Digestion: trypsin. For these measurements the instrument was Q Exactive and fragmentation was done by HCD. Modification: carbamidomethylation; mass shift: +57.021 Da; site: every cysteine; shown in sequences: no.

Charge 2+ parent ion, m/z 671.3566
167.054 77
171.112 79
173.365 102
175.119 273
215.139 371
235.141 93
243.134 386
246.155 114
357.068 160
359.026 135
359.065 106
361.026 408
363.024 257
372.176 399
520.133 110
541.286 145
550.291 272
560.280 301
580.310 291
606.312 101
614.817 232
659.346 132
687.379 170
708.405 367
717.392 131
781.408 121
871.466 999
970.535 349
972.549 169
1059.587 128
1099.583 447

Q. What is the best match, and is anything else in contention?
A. LEEVYKEIYR
Reliability: 99%

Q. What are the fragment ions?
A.
175.119	y1
215.139	a2
243.134	b2
372.176	b3
541.286	y8-H2O 2+
550.291	y8 2+
580.310	y4
614.817	y9 2+
708.405	y5
871.466	y6
970.535	y7
1099.583	y8

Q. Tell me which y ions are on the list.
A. y1, y4, y5, y6, y7, y8 and y9.

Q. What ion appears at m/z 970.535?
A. Assignment for m/z 970.535: y7, i.e. the last 7 residues (VYKEIYR), charge 1+.

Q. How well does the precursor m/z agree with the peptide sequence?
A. The m/z calculates to 671.3561, so the error is +0.8 ppm.

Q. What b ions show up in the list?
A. b2 and b3.